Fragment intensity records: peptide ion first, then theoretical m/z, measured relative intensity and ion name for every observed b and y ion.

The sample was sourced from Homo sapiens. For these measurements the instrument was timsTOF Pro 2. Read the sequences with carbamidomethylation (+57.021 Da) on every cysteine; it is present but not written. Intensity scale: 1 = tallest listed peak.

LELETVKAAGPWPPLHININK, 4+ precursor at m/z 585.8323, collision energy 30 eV
    [474.7849, 0.80] [y8++]
    [523.3113, 0.48] [y9++]
    [616.3510, 0.57] [y10++]
    [648.3533, 1.00] [b12++]
    [728.9066, 0.74] [y13++]
    [738.4257, 0.58] [y6]
    [801.9481, 0.43] [b15++]
    [813.4716, 0.14] [b7]
    [1231.6946, 0.14] [y10]

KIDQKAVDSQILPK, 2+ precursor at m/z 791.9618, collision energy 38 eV
    [242.1863, 0.21] [b2]
    [244.1656, 0.66] [y2]
    [357.2496, 0.41] [y3]
    [470.3337, 0.77] [y4]
    [598.3923, 0.57] [y5]
    [613.3668, 0.62] [b5]
    [684.4039, 0.39] [b6]
    [685.4243, 0.67] [y6]
    [783.4723, 0.18] [b7]
    [800.4512, 0.18] [y7]
    [898.4993, 1.00] [b8]
    [899.5197, 0.41] [y8]
    [970.5568, 0.16] [y9]
    [1098.6517, 0.18] [y10]
    [1113.5898, 0.18] [b10]
    [1226.6740, 0.77] [b11]
    [1226.7103, 0.18] [y11]
    [1339.7579, 0.57] [b12]
    [1341.7373, 0.16] [y12]
    [1454.8213, 0.16] [y13]

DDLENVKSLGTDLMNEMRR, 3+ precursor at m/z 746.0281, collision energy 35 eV
    [344.1452, 0.36] [b3]
    [473.1878, 0.30] [b4]
    [475.2390, 0.11] [y7++]
    [611.7870, 0.58] [y10++]
    [668.3290, 0.39] [y11++]
    [705.3461, 1.00] [y5]
    [775.8925, 0.10] [y13++]
    [825.4267, 0.10] [y14++]
    [882.4482, 0.24] [y15++]
    [1003.5115, 0.34] [y17++]